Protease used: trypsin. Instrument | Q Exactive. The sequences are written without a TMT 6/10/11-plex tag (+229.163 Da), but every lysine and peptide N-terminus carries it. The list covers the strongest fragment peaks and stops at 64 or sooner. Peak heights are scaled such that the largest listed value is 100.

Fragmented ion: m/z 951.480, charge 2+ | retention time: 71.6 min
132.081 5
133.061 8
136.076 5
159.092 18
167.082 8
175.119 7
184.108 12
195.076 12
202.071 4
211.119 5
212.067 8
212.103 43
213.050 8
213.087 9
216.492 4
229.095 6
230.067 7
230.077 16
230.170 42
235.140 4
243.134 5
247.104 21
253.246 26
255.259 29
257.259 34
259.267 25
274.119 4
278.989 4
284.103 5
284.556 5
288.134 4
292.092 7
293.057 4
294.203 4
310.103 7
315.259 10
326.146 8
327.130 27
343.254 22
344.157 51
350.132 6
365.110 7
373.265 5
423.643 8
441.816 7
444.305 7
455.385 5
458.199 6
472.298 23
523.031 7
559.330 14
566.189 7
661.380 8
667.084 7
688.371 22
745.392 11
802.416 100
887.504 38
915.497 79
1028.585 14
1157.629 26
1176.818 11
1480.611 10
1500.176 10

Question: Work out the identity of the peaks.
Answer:
133.061 y1
247.104 y2
344.157 y3
458.199 y4
343.254 b1
472.298 b2
559.330 b3
688.371 b4
745.392 b5
802.416 b6
915.497 b7
1028.585 b8
1157.629 b9
229.095 y2-H2O
230.077 y2-NH3
326.146 y3-H2O
327.130 y3-NH3
315.259 a1
444.305 a2
887.504 a7
184.108 internal-NP-CO
212.103 internal-NP
243.134 internal-IE
288.134 internal-TW
159.092 immonium W
230.170 cleaved tag

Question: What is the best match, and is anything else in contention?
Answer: IESEGGLIETWNPNN (0.99)

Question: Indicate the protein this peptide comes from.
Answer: Legumin A2 (LEGA2, P15838, Pisum sativum), residues 46 to 60; the same sequence is also encoded elsewhere (other genes: 4).